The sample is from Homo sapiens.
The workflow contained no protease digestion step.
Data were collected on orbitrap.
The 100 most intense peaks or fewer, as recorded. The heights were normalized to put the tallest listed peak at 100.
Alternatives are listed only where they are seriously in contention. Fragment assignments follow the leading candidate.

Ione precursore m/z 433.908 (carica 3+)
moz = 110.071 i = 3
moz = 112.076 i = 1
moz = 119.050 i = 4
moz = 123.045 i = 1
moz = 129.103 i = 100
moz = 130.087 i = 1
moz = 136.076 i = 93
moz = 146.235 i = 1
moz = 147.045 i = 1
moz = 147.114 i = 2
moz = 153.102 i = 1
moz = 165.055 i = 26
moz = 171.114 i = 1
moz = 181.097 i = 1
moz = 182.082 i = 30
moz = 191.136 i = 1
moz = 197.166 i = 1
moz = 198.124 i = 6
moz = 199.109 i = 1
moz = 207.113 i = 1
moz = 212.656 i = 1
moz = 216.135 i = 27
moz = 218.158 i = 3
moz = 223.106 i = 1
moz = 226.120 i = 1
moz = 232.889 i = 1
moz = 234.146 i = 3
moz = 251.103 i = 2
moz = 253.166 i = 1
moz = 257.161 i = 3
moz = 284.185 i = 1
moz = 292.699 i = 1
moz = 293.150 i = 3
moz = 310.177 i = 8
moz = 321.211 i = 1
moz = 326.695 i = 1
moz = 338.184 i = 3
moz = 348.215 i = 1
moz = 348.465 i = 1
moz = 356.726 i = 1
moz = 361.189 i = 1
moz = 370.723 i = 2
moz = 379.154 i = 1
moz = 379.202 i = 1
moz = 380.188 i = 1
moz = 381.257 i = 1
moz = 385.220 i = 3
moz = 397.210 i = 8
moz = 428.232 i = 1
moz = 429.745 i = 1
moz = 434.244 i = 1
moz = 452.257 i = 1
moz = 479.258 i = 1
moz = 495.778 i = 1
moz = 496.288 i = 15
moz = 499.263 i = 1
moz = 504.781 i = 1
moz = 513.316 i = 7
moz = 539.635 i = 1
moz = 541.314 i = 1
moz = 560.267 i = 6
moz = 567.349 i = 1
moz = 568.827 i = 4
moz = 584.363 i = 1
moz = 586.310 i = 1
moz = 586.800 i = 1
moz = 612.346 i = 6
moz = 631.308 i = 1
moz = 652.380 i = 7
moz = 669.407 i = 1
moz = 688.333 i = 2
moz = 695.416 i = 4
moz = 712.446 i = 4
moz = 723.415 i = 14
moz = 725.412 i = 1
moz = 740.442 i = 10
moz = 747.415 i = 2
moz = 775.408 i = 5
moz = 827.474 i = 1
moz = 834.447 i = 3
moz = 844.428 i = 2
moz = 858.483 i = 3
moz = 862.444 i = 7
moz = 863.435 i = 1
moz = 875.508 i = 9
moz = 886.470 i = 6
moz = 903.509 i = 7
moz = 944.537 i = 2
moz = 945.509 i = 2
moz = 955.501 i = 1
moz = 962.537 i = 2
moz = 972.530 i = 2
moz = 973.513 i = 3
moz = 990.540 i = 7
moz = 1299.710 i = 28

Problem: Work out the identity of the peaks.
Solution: 136.076: immonium Y, 182.082: y1+, 191.136: b3-NH3++, 198.124: int. SK-H2O, 199.109: y3++, 216.135: int. SK, 223.106: int. YS-CO, 251.103: int. YS, 257.161: b4++, 293.150: y2-NH3+, 310.177: y2+, 326.695: b6-NH3++, 370.723: b7++, 379.202: y3-H2O+, 381.257: b3-NH3+, 385.220: int. LRD, 397.210: y3+, 428.232: precursor-NH3+++, 452.257: b8++, 495.778: b9++, 496.288: b4-NH3+, 513.316: b4+, 560.267: y4+, 586.310: y10++, 631.308: y5+, 652.380: b6-NH3+, 669.407: b6+, 688.333: y6+, 712.446: a7+, 723.415: b7-NH3+, 740.442: b7+, 875.508: a8+, 886.470: b8-NH3+, 903.509: b8+, 962.537: a9+, 972.530: b9-H2O+, 973.513: b9-NH3+, 990.540: b9+, 1299.710: precursor+

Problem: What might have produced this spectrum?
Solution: {"KLRDVGAYSKY": "99%"}

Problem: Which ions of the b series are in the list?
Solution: b4, b6, b7, b8 and b9.

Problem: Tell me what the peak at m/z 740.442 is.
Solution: The annotation at m/z 740.442 is b7+, which stands for the first 7 residues (KLRDVGA), charge 1+.

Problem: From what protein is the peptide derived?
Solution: Plectin (PLEC, Q15149), residues 4561 to 4571.

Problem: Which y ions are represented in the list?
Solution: y1, y2, y3, y4, y5, y6 and y10.